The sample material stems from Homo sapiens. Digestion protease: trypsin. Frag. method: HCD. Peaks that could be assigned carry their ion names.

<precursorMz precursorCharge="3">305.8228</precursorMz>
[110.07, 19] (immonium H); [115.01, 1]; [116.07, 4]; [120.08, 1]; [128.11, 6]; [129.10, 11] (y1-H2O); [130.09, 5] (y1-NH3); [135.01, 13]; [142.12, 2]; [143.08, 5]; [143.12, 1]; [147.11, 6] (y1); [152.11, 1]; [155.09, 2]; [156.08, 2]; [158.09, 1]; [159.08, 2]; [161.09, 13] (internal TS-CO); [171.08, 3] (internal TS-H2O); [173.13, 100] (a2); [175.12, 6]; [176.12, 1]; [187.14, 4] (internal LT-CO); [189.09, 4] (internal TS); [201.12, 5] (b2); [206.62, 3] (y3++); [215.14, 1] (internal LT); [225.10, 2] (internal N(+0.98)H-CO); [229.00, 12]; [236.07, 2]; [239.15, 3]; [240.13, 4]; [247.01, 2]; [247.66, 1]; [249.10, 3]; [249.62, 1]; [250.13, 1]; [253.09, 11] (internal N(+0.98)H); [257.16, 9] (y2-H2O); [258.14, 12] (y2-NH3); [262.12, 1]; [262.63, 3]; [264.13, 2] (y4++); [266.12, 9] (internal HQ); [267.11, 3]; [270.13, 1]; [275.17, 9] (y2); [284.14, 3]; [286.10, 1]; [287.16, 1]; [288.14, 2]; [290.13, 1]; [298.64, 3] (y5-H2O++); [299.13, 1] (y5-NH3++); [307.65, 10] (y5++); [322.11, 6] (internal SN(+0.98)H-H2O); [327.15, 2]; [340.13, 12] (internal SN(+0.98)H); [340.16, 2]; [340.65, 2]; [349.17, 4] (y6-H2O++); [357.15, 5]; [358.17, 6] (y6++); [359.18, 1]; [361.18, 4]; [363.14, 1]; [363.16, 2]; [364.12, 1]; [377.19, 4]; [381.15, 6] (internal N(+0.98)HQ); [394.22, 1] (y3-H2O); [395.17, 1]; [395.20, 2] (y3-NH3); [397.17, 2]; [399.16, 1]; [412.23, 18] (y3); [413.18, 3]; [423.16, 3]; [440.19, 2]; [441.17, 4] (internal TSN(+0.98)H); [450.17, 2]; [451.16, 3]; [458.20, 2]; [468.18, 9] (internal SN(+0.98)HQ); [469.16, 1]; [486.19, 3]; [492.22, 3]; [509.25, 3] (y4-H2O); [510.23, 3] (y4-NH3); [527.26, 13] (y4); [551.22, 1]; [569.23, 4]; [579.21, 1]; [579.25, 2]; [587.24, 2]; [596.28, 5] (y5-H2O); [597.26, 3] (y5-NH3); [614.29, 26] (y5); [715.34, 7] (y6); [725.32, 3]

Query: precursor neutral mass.
914.447 Da, where the mass equals 3 times (m/z − 1.00728).

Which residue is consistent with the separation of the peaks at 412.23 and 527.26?
Spacing 115.03 -> asparagine (N) with deamidation, residue mass 115.03.

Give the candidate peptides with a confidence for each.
{"SLTSN(+0.98)HQK": "confident"}

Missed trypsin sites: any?
The peptide contains none.

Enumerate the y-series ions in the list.
y1, y2, y3, y4, y5 and y6.